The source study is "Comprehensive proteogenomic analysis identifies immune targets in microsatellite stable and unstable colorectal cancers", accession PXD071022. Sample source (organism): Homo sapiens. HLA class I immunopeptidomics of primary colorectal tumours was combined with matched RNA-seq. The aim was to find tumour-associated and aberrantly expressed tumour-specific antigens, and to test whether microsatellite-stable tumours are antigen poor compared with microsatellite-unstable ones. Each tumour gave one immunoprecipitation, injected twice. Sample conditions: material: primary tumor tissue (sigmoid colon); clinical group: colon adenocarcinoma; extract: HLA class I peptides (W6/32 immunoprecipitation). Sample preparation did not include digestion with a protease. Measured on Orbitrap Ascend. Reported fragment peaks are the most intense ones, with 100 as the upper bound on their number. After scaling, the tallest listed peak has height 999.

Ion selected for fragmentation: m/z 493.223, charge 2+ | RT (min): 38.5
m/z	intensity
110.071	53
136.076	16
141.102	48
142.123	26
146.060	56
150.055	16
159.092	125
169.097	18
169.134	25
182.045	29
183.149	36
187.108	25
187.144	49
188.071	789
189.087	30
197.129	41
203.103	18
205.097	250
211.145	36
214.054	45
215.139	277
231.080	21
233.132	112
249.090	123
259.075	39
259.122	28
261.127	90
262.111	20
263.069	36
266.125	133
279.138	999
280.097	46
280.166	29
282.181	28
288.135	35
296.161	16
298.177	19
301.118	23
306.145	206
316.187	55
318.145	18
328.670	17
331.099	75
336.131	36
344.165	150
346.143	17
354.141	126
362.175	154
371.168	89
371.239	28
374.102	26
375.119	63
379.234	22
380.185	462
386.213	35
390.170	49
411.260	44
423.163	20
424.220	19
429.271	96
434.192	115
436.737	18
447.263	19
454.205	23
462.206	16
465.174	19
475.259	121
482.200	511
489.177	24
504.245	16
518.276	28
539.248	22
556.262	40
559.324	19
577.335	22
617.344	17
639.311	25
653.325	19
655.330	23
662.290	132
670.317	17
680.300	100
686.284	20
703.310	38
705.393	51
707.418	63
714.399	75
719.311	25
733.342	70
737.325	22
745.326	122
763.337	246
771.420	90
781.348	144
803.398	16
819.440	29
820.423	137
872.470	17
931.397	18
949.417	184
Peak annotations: 110.07 imm(H), 159.09 imm(W), 189.09 a2, 205.10 y1, 288.14 y2-H2O, 306.15 y2, 336.13 b3-H2O, 354.14 b3, 454.21 a4, 465.17 b4-NH3, 482.20 b4, 504.25 y4, 662.29 b6-H2O, 680.30 b6, 763.34 b7-H2O, 781.35 b7
Likeliest peptide: SEHQPTTW, probability 99%
Modifications: none
Intensity explained: 25%
Cleavages seen: 4 of 7
Observed mass: 984.431 Da
Order taken from the database: S1-H3, P5-T6
Probable second peptide in the scan: LPAPPTQNM(ox), charge 2, m/z 492.75; its peaks: 211.15 b2, 280.10 y2, 282.18 b3, 379.23 b4, 577.34 b6, 703.31 y6, 705.39 b7, 819.44 b8